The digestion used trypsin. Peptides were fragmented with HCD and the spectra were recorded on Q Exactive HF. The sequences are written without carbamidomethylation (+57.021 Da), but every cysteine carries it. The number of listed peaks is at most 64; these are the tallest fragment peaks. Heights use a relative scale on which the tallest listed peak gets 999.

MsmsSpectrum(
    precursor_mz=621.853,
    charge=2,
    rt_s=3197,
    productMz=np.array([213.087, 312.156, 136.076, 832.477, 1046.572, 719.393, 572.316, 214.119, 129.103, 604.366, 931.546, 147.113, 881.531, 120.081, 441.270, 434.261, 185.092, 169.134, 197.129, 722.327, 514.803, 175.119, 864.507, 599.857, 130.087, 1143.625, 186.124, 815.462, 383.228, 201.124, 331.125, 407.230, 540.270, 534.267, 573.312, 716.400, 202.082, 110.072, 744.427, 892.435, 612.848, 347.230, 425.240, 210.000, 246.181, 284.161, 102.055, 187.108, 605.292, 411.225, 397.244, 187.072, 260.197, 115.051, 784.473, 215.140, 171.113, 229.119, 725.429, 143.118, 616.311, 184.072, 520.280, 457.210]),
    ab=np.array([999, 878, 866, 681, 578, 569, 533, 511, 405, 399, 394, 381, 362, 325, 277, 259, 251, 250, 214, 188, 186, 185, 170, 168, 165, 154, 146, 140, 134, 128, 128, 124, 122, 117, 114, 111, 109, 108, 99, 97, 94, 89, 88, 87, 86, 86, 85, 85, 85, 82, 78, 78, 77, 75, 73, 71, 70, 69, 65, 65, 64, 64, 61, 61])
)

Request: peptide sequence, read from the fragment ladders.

The precursor is at m/z 621.853, its charge is 2+, and its neutral mass is 1241.691 Da.

y ions in order from the C-terminus, measured from water plus a proton (19.018):
y1 147.113: +128.095 = K
y2 246.181: +99.068 = V
y3 347.230: +101.049 = T
y4 434.261: +87.031 = S
y6 604.366: +170.105 = a mass that would fit A + V, or G + L/I
y7 719.393: +115.027 = D
y8 832.477: +113.084 = L/I
y9 931.546: +99.069 = V
y10 1046.572: +115.026 = D
y11 1143.625: +97.053 = P
Delta (MH+ - last y): 99.07 = V

Stepping through the b ions from the N-terminus, beginning from a proton (1.007):
b2 197.129: +196.122 = a mass that would fit P + V
b3 312.156: +115.027 = D
b4 411.225: +99.069 = V

The steps fix VPDVLD{170.105}STVK, where a mass stands for residues that they leave open. L = Leu or Ile.

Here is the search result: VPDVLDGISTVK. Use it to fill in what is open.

170.105 Da is GI, whose residues add up to 170.106.
The whole peptide comes to 1241.687 Da, against 1241.691 measured.

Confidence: very strong, 99%
Ion assignments: 129.103: y1-H2O; 130.087: y1-NH3; 143.118: int GI-CO; 147.113: y1; 169.134: a2; 171.113: int GI; 185.092: int PD-CO; 197.129: b2; 201.124: int IS; 213.087: int PD; 229.119: int LD; 246.181: y2; 284.161: a3; 312.156: b3; 347.230: y3; 383.228: a4; 411.225: b4; 425.240: int PDVL; 434.261: y4; 540.270: int PDVLD; 572.316: y11++; 604.366: y6; 612.848: prec-H2O++; 719.393: y7; 832.477: y8; 931.546: y9; 1046.572: y10; 1143.625: y11